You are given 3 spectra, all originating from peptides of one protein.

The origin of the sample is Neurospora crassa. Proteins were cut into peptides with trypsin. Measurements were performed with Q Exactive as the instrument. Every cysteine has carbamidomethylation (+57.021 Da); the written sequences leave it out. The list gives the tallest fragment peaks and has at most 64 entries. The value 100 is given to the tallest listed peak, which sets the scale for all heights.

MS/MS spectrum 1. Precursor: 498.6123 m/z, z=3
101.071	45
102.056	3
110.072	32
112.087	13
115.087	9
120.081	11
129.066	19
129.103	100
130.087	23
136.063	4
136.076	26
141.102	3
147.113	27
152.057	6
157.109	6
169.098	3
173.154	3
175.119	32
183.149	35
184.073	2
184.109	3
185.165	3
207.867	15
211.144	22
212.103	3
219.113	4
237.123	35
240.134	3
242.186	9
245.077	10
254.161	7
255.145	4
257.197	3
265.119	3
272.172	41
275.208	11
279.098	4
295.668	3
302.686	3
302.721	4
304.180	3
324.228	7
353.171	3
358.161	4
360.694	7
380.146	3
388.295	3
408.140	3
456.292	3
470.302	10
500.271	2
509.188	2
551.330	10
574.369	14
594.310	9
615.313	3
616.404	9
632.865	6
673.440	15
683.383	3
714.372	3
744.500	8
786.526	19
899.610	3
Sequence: GATYDEIKEVIKK
Confidence: 0.99
Competing matches: n/a
Identified fragments:
| m/z | ion |
|---|---|
| 101.071 | a2 |
| 102.056 | immonium E |
| 129.066 | b2 |
| 129.103 | y1-H2O |
| 130.087 | y1-NH3 |
| 136.076 | immonium Y |
| 147.113 | y1 |
| 212.103 | b3-H2O |
| 257.197 | y2-H2O |
| 275.208 | y2 |
| 358.161 | int. DEI |
| 380.146 | int. TYD |
| 388.295 | y3 |
| 408.140 | int. YDE |
| 500.271 | int. EIKE |
| 509.188 | int. TYDE |
| 551.330 | y9++ |
| 616.404 | y5 |
| 632.865 | y10++ |
| 683.383 | y11++ |
| 744.500 | y6 |

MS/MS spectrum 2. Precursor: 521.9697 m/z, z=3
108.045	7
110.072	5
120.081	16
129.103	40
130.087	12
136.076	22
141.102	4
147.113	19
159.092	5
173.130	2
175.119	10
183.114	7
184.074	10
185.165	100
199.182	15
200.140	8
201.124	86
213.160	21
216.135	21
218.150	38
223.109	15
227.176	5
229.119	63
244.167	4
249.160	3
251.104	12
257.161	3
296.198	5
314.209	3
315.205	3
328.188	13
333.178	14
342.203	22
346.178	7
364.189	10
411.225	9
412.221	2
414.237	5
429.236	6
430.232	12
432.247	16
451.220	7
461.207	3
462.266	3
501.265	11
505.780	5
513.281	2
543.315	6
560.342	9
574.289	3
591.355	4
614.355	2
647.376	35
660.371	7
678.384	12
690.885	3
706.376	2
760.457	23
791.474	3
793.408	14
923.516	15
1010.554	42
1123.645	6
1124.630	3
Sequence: VLDLISYISKVDAK
Confidence: 0.99
Competing matches: n/a
Identified fragments:
| m/z | ion |
|---|---|
| 129.103 | y1-H2O |
| 130.087 | y1-NH3 |
| 136.076 | immonium Y |
| 147.113 | y1 |
| 185.165 | a2 |
| 199.182 | int. LI-CO |
| 200.140 | y2-H2O |
| 201.124 | y2-NH3 |
| 213.160 | b2 |
| 216.135 | int. SK |
| 218.150 | y2 |
| 223.109 | int. SY-CO |
| 227.176 | int. LI |
| 229.119 | int. LD |
| 251.104 | int. SY |
| 296.198 | int. LIS-H2O |
| 314.209 | int. LIS |
| 315.205 | int. SKV |
| 328.188 | b3 |
| 333.178 | y3 |
| 342.203 | int. LDL |
| 346.178 | int. ISY-H2O |
| 364.189 | int. ISY |
| 414.237 | y4-H2O |
| 429.236 | int. DLIS |
| 430.232 | int. SKVD |
| 432.247 | y4 |
| 451.220 | int. SYIS |
| 462.266 | y8++ |
| 505.780 | y9++ |
| 543.315 | y5-NH3 |
| 560.342 | y5 |
| 647.376 | y6 |
| 760.457 | y7 |
| 923.516 | y8 |
| 1010.554 | y9 |
| 1123.645 | y10 |

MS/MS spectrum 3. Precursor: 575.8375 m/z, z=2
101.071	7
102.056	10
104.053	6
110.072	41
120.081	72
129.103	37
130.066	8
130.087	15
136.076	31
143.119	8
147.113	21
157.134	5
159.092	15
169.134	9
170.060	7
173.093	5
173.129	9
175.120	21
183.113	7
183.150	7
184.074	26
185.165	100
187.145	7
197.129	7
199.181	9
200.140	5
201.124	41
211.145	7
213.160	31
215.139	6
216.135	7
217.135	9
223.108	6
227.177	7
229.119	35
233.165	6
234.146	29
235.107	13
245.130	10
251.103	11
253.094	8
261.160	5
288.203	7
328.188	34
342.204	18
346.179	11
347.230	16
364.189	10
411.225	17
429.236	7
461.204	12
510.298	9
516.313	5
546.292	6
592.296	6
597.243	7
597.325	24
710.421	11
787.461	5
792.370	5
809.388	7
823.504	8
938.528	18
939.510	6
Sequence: VLDLISYISK
Confidence: 0.99
Competing matches: n/a
Identified fragments:
| m/z | ion |
|---|---|
| 129.103 | y1-H2O |
| 130.087 | y1-NH3 |
| 136.076 | immonium Y |
| 147.113 | y1 |
| 185.165 | a2 |
| 213.160 | b2 |
| 216.135 | y2-H2O |
| 234.146 | y2 |
| 328.188 | b3 |
| 342.204 | int. LDL |
| 346.179 | int. ISY-H2O |
| 347.230 | y3 |
| 364.189 | int. ISY |
| 429.236 | int. DLIS |
| 510.298 | y4 |
| 597.325 | y5 |
| 710.421 | y6 |
| 823.504 | y7 |
| 938.528 | y8 |

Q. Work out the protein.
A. Glyceraldehyde-3-phosphate dehydrogenase (gpd-1, P54118).

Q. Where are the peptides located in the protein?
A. GATYDEIKEVIKK (251-263), VLDLISYISK (323-332), VLDLISYISKVDAK (323-336).

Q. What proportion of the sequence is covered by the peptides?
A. Covered: 27 of 338 residues = 8%.